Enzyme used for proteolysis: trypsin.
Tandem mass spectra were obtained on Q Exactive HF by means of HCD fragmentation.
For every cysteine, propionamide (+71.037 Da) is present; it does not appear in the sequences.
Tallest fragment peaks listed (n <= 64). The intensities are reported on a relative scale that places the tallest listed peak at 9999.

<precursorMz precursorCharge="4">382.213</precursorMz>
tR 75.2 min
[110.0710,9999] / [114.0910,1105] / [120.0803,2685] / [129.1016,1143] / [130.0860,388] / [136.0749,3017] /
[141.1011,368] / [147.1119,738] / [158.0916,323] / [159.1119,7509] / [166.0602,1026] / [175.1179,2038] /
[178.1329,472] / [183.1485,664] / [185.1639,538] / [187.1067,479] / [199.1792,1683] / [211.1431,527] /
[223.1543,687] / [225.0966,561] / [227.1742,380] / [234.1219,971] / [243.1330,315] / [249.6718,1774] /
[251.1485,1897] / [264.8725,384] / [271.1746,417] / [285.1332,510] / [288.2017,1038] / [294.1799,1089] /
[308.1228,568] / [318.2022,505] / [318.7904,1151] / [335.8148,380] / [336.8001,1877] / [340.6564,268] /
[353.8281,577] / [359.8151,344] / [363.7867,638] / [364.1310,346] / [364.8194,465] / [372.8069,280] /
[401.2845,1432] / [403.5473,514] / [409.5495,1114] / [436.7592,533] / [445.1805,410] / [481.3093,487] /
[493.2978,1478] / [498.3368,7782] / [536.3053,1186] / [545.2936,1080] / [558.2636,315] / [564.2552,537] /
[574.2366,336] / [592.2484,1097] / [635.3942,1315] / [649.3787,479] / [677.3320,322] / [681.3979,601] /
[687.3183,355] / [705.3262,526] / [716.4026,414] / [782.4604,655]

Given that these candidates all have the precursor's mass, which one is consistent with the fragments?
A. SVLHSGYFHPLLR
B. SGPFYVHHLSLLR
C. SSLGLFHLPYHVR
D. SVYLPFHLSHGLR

Choose A, SVLHSGYFHPLLR. The number of matched b and y ions is 11 for A, 3 for B, 1 for C and 3 for D.

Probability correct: 99%
Peak annotations: 110.0710 is Imm-H, 120.0803 is Imm-F, 136.0749 is Imm-Y, 158.0916 is y1-NH3, 159.1119 is a2, 175.1179 is y1, 183.1485 is PL-CO internal, 187.1067 is b2, 199.1792 is LL-CO internal, 211.1431 is PL internal, 223.1543 is LH-CO internal, 225.0966 is HS internal, 227.1742 is LL internal, 249.6718 is y4²⁺, 251.1485 is LH internal, 271.1746 is y2-NH3, 285.1332 is FH internal, 288.2017 is y2, 308.1228 is SGY internal, 318.2022 is y5²⁺, 401.2845 is y3, 409.5495 is y10³⁺, 445.1805 is HSGY internal, 481.3093 is y4-NH3, 498.3368 is y4, 545.2936 is y9²⁺, 635.3942 is y5, 782.4604 is y6